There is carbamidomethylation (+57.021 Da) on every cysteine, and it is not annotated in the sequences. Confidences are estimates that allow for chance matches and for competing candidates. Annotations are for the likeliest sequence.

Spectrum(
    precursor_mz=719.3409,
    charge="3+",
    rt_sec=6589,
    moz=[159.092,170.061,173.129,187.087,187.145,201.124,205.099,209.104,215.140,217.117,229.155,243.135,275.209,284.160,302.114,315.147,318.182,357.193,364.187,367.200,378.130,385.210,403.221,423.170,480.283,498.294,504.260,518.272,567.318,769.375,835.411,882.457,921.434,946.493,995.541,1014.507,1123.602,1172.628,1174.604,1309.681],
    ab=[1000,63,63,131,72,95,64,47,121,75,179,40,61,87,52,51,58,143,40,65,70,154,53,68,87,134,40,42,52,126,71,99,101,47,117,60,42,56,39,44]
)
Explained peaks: 275.209 y2, 567.318 y4, 284.160 y4(2+), 769.375 y6, 882.457 y7, 995.541 y8, 1123.602 y9, 1309.681 y10, 835.411 y14(2+), 921.434 y16(2+), 315.147 b3, 173.129 int(LS-28), 201.124 int(LS), 159.092 Imm-W
Candidate peptides:
- GAWGDGSSEWQLLSDYEKK - 99%
Molecular formula: C96H138N24O33
Monoisotopic mass: 2154.9858 Da
Precursor mass error: +7.0 ppm
Intensity explained: 50%
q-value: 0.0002
Organism: Nematostella vectensis
Measured neutral mass: 2155.001 Da
Order not shown by the fragments: G1-W3, G4-D5, G6-E9, S14-D15, Y16-E17

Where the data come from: The sample derives from Nematostella vectensis. Three female polyps per tube frozen in liquid nitrogen, lysed in 8 M urea/400 mM ammonium bicarbonate, centrifuged, BCA assay; 10 µg protein analysed by LC-MS/MS on Q Exactive Plus, label-free quantification, technical triplicates. Conditions of this sample: material: whole polyps (3 females pooled); strain: North Carolina population; treatment: control (20 °C, normal conditions). Cleaved with trypsin. Fragmentation: HCD.